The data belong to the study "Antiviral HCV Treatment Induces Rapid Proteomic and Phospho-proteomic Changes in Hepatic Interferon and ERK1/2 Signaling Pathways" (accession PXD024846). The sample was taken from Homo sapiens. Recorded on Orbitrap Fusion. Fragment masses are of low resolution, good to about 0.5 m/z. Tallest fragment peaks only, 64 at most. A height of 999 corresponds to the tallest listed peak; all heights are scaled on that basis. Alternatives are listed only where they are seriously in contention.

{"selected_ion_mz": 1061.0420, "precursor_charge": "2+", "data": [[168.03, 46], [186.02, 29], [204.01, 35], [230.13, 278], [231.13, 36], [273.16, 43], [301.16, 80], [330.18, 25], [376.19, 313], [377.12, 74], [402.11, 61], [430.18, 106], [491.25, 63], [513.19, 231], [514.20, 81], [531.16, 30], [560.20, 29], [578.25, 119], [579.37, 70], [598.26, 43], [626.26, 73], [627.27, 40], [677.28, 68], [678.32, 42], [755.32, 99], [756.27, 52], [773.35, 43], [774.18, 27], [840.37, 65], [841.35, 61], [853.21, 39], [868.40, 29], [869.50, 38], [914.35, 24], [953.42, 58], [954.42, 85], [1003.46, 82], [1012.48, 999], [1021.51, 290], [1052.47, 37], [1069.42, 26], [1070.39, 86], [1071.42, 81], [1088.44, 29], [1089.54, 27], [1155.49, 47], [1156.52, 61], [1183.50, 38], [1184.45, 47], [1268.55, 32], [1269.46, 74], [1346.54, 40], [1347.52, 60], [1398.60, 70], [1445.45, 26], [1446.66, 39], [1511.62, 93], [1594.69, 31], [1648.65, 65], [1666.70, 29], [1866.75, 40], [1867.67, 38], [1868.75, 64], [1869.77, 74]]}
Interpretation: [TMT6plex]-AET[Phospho]LELSDLYVSDK[TMT6plex]
Estimated probability: 95%
Alternative assignments: nothing close
Mods: a TMT 6/10/11-plex tag on the N-terminus, phosphorylation on T3 and a TMT 6/10/11-plex tag on K14 | Molecular formula: C85[13C]8H152N17[15N]2O34P | Monoisotopic mass: 2120.0696 Da | Matched intensity: 56% | Source protein: EH domain-binding protein 1 (EHBP1, Q8NDI1) | Organism: Homo sapiens | Order not fixed by the main ion series: T3-E5, S7-D8
Labelled peaks: 273.16 a1 | 301.16 b1 | 376.19 y1 | 377.12 y1 13C | 402.11 a2 | 430.18 b2 | 491.25 y2 | 513.19 b3-H3PO4 | 514.20 b3-H3PO4 13C | 560.20 y3-H2O | 578.25 y3 | 626.26 b4-H3PO4 | 627.27 b4-H3PO4 13C | 677.28 y4 | 755.32 b5-H3PO4 | 756.27 b5-H3PO4 13C | 840.37 y5 | 853.21 b5 | 868.40 b6-H3PO4 | 953.42 y6 | 1012.48 prec-H3PO4^2 | 1070.39 b8-H3PO4 | 1155.49 y8 | 1183.50 b9-H3PO4 | 1268.55 y9 | 1346.54 b10-H3PO4